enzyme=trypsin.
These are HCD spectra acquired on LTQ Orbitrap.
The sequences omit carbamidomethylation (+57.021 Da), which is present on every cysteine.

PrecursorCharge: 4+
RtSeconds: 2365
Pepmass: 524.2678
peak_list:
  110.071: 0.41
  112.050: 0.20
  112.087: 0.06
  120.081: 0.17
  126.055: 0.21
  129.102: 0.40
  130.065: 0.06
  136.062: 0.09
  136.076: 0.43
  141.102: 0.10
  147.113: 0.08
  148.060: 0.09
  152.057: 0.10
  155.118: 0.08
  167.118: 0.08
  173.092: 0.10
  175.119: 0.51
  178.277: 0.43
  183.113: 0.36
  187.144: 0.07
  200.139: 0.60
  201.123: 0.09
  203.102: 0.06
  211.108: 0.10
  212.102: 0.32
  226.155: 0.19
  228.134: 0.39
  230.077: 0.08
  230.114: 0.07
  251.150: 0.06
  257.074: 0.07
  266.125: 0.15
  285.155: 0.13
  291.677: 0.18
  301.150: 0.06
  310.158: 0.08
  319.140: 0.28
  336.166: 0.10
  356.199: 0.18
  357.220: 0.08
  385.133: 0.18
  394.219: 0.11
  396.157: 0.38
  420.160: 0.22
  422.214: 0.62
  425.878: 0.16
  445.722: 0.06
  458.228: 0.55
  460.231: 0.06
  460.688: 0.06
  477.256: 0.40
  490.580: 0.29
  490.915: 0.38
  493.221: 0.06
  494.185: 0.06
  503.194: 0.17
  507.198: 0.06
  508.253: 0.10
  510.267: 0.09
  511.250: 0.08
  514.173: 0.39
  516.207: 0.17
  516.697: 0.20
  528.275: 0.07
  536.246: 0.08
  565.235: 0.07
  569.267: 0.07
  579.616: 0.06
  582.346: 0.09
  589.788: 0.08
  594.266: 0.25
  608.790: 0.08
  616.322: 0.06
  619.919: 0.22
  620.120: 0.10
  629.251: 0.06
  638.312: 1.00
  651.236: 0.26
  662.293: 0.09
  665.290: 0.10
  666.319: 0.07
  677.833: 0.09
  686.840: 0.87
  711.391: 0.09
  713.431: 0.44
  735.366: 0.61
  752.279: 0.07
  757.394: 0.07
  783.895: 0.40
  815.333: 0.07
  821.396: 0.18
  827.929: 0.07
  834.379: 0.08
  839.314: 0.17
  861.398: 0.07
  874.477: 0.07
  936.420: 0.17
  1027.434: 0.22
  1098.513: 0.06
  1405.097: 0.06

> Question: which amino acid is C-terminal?
R, arginine.

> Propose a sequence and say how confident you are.
NLGTAAPPPPGSHADEPGRPR - 0.99

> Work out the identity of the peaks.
{"y1": 175.119, "y5": 582.346, "y5²⁺": 291.677, "y6": 711.391, "y6²⁺": 356.199, "y11²⁺": 589.788, "y12²⁺": 638.312, "y12³⁺": 425.878, "y13²⁺": 686.840, "y13³⁺": 458.228, "y14²⁺": 735.366, "y14³⁺": 490.580, "y15²⁺": 783.895, "b2": 228.134, "b3": 285.155, "b6": 528.275, "y13-H2O²⁺": 677.833, "b2-NH3": 211.108, "b6-H2O": 510.267, "b6-NH3": 511.250, "a2": 200.139, "internal GTA-H2O": 212.102, "internal GTA": 230.114, "internal GTAA": 301.150, "internal PGSHAD": 565.235, "immonium H": 110.071, "immonium R-NH3": 112.087, "y14³⁺ isotope": 490.915}

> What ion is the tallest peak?
m/z 638.312 is labelled y12²⁺, which refers to the last 12 residues (PGSHADEPGRPR), charge 2+.

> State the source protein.
Ribosomal oxygenase 1 (Riox1, Q9JJF3), residues 123 to 143.

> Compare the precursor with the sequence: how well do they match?
Theory gives m/z 524.2673; the error is then +0.9 ppm.